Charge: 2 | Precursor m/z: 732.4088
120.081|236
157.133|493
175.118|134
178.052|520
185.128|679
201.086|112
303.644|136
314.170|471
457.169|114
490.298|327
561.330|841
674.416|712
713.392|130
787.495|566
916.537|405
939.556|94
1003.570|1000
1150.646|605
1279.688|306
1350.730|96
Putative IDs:
#1 LAEFSELLATTLR (99%)
Intensity explained: 88%; Bonds covered: 10 of 12; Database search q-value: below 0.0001; Species: Amycolatopsis mediterranei
Fragment ions: y1 at 175.12; y4 at 490.30; y5 at 561.33; y6 at 674.42; y7 at 787.50; y8 at 916.54; y9 at 1003.57; y10 at 1150.65; y11 at 1279.69; y12 at 1350.73; b2 at 185.13; b3 at 314.17; a2 at 157.13; int(AE) at 201.09; F immonium at 120.08

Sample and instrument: The sample comes from Amycolatopsis mediterranei S699. enzyme=trypsin. Spectra were acquired on Q Exactive.